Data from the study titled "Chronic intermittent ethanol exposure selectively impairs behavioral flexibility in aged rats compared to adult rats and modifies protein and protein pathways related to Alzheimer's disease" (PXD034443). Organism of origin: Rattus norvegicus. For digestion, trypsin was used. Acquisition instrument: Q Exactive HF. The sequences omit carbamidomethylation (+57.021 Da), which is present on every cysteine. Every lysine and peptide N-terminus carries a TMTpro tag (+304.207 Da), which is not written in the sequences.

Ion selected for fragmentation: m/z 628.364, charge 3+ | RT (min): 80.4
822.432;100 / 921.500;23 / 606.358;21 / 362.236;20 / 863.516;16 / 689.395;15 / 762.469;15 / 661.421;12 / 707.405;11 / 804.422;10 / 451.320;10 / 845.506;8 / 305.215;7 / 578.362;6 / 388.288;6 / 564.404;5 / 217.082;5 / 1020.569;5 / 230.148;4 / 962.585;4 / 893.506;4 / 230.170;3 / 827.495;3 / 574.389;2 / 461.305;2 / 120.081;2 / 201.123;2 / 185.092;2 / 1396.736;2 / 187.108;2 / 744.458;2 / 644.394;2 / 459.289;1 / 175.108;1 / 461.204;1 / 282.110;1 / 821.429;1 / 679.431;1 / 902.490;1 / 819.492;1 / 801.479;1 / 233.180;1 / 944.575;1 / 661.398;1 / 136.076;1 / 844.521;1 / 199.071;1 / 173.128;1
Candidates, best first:
1. GPFTDVVTTN[-17.0265]LK: medium
Observed mass: 1882.070 Da
Explained peaks:
451.320  y1
564.404  y2
661.421  y3
762.469  y4
863.516  y5
962.585  y6
362.236  b1
459.289  b2
606.358  b3
707.405  b4
822.432  b5
921.500  b6
1020.569  b7
644.394  y3-NH3
744.458  y4-H2O
845.506  y5-H2O
944.575  y6-H2O
689.395  b4-H2O
804.422  b5-H2O
578.362  a3
893.506  a6
173.128  int VT-CO
199.071  int TN[-17.0265]
201.123  int VT
217.082  int TD
461.204  int PFTD
120.081  Imm-F
305.215  tag ion